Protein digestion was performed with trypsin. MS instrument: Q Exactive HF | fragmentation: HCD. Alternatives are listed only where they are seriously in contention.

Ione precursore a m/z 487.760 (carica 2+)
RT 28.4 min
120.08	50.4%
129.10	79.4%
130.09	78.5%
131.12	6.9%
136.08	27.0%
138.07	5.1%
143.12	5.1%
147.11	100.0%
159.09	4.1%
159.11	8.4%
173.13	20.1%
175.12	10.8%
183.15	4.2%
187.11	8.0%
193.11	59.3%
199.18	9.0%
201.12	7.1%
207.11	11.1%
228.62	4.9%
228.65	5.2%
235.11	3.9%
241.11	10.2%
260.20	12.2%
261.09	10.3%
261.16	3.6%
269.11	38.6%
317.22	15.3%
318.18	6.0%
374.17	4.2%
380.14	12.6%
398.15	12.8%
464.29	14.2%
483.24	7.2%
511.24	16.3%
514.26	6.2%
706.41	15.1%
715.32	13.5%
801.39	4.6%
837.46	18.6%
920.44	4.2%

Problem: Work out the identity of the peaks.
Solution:
147.11 → y1
260.20 → y2
317.22 → y3
464.29 → y4
706.41 → y6
837.46 → y7
269.11 → b2
398.15 → b3
511.24 → b4
715.32 → b6
129.10 → y1-18
130.09 → y1-17
380.14 → b3-18
241.11 → a2
483.24 → a4
261.09 → internal-ME
261.16 → internal-IF
318.18 → internal-IFG
120.08 → immonium F

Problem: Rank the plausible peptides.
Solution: HMEIFGLK
Posterior probability: 0.99

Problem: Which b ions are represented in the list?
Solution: b2, b3, b4 and b6.